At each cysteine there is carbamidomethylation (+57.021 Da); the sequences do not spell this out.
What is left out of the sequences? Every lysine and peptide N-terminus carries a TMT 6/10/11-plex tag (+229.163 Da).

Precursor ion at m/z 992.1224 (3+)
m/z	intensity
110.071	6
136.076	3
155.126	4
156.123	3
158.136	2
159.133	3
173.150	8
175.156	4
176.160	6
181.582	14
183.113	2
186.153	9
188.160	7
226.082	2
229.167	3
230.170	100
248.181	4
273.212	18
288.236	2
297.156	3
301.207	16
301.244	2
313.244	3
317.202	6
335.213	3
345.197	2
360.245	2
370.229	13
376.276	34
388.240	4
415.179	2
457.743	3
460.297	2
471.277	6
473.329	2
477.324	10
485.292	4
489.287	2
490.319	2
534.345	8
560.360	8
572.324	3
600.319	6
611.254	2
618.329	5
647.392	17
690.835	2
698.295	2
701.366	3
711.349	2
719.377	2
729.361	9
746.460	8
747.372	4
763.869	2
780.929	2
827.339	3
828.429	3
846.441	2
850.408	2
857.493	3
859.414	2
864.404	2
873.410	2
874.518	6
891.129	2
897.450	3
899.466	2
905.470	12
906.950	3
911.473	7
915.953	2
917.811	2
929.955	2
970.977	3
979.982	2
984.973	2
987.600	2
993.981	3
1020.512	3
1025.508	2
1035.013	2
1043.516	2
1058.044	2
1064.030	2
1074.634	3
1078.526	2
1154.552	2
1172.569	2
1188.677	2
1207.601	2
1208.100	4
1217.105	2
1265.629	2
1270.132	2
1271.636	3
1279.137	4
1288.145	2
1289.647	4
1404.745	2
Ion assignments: 376.276 is y1 +K, 477.324 is y2 +T, 301.207 is b1 +A, 388.240 is b2 +S, 489.287 is b3 +T, 618.329 is b4 +E, 747.372 is b5 +E, 846.441 is b6 +V, 460.297 is y2-NH3, 560.360 is y3-CH4SO, 370.229 is b2-H2O, 471.277 is b3-H2O, 600.319 is b4-H2O, 729.361 is b5-H2O, 828.429 is b6-H2O, 1043.516 is b8-H3PO4, 1172.569 is b9-H3PO4, 929.955 is b15-H3PO4++, 993.981 is b16-H3PO4++, 273.212 is a1, 360.245 is a2, 719.377 is a5, 230.170 is tag ion
Candidates, best first:
- ASTEEVS(ph)QERSENSIQVS(ph)M(ox)TK (0.70)
- ASTEEVSQERSENS(ph)IQVS(ph)M(ox)TK (0.15)
- ASTEEVSQERS(ph)ENSIQVS(ph)M(ox)TK (0.05)
These differ only in where the modification sits.
Protein's organism: Plasmodium falciparum

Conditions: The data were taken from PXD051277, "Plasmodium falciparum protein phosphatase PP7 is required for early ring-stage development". Biological source: Plasmodium falciparum 3D7. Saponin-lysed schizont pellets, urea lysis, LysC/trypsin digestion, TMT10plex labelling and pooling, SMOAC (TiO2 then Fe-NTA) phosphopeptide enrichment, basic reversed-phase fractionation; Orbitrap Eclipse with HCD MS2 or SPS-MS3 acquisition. Sample conditions: strain: 3D7 DiCre PP7-HA:loxP; material: schizonts (saponin-lysed parasite pellet); medium: RPMI 1640 with Albumax II in human erythrocytes; extract: SMOAC phosphopeptide enrichment, basic reversed-phase fractionation; tmt channels: vehicle (DMSO) vs rapamycin-induced PP7 disruption, 5 each; fraction: fraction 4. Protein cleavage by trypsin. Mass spectrometer Orbitrap Eclipse, fragmentation HCD.